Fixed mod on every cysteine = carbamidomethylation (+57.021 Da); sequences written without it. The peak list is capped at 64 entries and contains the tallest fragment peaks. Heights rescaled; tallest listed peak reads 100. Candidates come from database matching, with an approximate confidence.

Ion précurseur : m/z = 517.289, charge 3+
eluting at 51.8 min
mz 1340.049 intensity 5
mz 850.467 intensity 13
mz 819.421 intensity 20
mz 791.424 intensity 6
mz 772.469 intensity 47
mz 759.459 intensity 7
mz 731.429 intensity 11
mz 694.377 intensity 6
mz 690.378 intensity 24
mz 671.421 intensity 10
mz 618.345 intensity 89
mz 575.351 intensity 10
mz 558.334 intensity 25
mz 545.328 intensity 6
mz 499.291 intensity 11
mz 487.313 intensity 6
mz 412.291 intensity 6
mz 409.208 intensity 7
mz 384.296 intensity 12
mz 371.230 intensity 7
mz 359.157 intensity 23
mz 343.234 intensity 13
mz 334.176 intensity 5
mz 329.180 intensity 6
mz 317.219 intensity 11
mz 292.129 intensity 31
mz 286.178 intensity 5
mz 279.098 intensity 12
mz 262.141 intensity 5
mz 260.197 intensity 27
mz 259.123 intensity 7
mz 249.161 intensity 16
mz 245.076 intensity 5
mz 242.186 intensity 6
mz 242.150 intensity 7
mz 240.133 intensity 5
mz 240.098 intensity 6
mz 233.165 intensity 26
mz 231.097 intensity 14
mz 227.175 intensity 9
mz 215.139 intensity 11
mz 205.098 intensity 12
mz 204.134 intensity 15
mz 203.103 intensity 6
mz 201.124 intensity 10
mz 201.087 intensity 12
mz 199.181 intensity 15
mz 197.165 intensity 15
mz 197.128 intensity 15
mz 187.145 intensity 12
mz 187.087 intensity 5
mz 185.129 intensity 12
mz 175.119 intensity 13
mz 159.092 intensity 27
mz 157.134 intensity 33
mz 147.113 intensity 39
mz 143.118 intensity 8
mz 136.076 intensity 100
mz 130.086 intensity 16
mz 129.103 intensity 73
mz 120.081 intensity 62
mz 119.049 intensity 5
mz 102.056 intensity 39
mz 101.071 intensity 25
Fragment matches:
101.07	imm Q
102.06	imm E
129.10	y1-18
130.09	y1-17
136.08	imm Y
147.11	y1
242.19	b2
260.20	y2
334.18	internal GLY
359.16	internal TEQ
371.23	y3-17
384.30	a4
412.29	b4
499.29	y4-18
558.33	b5-17
575.35	b5
618.35	y5
690.38	b6
731.43	y6
791.42	a7
819.42	b7
Top candidate: KIGLYDEITEQLK
Chance of being right: 99%
Formula: C70H116N16O23
Monoisotopic mass: 1548.8399 Da
Intensity explained: 50%
Bonds covered: 8 of 12
Protein match: Iron-containing alcohol dehydrogenase (TPE_1963, S5ZP92)
Location: 48-60

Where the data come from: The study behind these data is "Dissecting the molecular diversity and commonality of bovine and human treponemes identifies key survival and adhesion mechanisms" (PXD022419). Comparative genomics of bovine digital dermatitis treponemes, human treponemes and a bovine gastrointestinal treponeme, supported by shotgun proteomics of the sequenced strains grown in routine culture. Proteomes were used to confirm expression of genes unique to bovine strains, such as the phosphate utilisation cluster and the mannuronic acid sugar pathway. Experimental condition: organism: Treponema pedis; material: cell pellet. The protease here was trypsin. MS instrument: Q Exactive.